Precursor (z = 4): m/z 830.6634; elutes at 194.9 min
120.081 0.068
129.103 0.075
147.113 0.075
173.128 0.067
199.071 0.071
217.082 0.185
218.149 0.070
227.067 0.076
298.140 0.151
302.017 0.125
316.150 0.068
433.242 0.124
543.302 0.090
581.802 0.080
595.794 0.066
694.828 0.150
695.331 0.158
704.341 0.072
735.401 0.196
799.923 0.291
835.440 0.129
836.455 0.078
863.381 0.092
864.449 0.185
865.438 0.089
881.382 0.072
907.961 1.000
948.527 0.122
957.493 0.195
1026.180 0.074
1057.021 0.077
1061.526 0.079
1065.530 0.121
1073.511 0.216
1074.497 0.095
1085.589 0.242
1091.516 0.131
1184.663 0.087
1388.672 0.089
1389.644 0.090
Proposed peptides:
- EDGPMIHTPLVDTVSEEGDIVHLTTSITNAK - 0.99
PTMs: none | Elemental formula: C142H231N37O52S | Theoretical neutral mass: 3318.6290 Da | Matched intensity: 82% | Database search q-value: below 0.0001 | Protein: Titin (TTN, Q8WZ42) | Organism: Homo sapiens | Observed mass: 3318.624 Da | Stretches of unproven order: E1-T8, P9-L10, D12-T13, G18-I20, T24-I27, T28-N29
Fragment ions:
907.961 → y17²⁺
799.923 → y15²⁺
1085.589 → y10
1073.511 → b10-H2O
735.401 → y14²⁺
957.493 → y18²⁺
864.449 → y16²⁺
217.082 → a2
695.331 → b13-H2O²⁺ iso1
298.140 → internal VDT-H2O
694.828 → b13-H2O²⁺
1091.516 → b10
835.440 → y8
433.242 → y4
948.527 → y9
1065.530 → y20²⁺
863.381 → b8-H2O
543.302 → y10²⁺
1388.672 → b13-H2O
1184.663 → y11
1057.021 → y20-NH3²⁺
227.067 → b2-H2O
147.113 → y1
129.103 → y1-H2O
881.382 → b8
218.149 → y2
316.150 → internal VDT
595.794 → b11²⁺

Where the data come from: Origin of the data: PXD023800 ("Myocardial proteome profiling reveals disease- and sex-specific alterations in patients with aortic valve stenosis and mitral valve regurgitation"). The sample was sourced from Homo sapiens. Recorded for this sample: run type: pooled QC; method: Q Exactive HF-X, label-free data-dependent acquisition, unfractionated. The proteins were cleaved with trypsin. Note that fragmentation was by HCD.